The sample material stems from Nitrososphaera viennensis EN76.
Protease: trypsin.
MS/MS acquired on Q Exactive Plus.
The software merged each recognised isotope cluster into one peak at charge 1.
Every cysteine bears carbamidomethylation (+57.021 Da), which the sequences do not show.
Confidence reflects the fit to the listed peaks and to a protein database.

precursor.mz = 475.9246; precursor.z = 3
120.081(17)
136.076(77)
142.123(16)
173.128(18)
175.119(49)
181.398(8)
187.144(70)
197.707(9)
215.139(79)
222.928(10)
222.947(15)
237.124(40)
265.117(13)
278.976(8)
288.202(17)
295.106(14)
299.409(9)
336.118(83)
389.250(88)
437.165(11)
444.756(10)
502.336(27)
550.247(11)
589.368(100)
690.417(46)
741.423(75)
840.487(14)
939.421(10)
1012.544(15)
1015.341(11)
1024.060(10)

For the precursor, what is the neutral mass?
First m/z − 1.00728, then × 3: 1424.752 Da.

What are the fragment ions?
Imm-Y 136.076
y_1 175.119
a_2 187.144
b_2 215.139
int TY-CO 237.124
int TY 265.117
y_2 288.202
int YGD 336.118
y_3 389.250
int TYGD 437.165
y_4 502.336
b_5 550.247
y_5 589.368
y_6 690.417

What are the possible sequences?
ITYGDVSTSITLR, high

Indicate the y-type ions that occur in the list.
y1, y2, y3, y4, y5 and y6.

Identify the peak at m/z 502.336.
The peak at m/z 502.336 is the ion y_4, which here means the last 4 residues (ITLR), charge 1+.

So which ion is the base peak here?
m/z 589.368 corresponds to y_5, i.e. the last 5 residues (SITLR), charge 1+.

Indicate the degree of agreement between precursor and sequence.
We calculate m/z 475.9243, so the error is +0.6 ppm.